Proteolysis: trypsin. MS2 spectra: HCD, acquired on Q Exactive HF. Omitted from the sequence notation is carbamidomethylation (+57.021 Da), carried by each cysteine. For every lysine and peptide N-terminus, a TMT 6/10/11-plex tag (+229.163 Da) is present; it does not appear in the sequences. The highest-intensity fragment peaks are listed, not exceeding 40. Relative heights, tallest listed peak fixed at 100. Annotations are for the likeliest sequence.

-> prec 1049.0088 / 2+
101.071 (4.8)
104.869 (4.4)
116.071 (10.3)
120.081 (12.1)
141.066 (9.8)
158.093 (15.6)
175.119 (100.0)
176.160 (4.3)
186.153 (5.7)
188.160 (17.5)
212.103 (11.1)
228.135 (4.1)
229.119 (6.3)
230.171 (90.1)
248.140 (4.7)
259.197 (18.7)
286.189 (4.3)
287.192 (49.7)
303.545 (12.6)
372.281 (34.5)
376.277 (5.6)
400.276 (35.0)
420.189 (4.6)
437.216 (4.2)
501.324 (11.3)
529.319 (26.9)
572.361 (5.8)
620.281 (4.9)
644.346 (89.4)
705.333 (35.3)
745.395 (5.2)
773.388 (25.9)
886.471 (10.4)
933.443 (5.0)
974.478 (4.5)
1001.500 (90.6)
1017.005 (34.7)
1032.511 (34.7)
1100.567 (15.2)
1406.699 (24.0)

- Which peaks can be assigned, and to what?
  - y1 +R, 175.119
- y3 +FD, 437.216
- b1 +G, 287.192
- b2 +L, 400.276
- b3 +E, 529.319
- b4 +D, 644.346
- b5 +E, 773.388
- b6 +L, 886.471
- b7 +D, 1001.500
- b8 +V, 1100.567
- y1-17, 158.093
- y3-17, 420.189
- y6-64, 705.333
- y8-64, 933.443
- y9-64, 1032.511
- a1, 259.197
- a2, 372.281
- a3, 501.324
- a5, 745.395
- parent-64^2, 1017.005
- internal-LD, 229.119
- Imm-Q, 101.071
- Imm-F, 120.081
- tag ion, 230.171

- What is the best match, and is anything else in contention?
  GLEDELDVVEGM(ox)QFDR (99%)